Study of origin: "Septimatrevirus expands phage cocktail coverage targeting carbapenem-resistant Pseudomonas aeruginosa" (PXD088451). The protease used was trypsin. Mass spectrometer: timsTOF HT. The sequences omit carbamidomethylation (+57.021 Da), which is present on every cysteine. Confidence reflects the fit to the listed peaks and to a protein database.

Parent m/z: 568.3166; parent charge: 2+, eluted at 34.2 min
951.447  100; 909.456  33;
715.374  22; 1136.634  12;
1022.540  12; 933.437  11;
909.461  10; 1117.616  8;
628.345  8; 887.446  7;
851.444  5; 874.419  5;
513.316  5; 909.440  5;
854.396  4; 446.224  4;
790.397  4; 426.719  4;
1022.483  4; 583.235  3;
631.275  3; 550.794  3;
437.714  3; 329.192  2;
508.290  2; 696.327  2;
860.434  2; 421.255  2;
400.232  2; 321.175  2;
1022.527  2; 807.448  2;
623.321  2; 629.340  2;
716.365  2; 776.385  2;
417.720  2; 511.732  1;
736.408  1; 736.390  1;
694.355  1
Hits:
1. IIGHSDIAPGR: 99%
Molecular formula: C49H82N16O15
Theoretical neutral mass: 1134.6146 Da
Matched intensity: 34%
Bond coverage: 8 of 10
Precursor neutral mass: 1134.619 Da
Residues the ladder does not order: P9-R11
Annotation: 909.46 = y9, 715.37 = y7, 1022.54 = y10, 628.35 = y6, 513.32 = y5, 446.22 = y9-H2O^2+, 426.72 = y8^2+, 329.19 = y3, 508.29 = b5, 421.26 = b4, 400.23 = y4, 807.45 = b8, 623.32 = b6, 417.72 = y8-H2O^2+, 736.39 = b7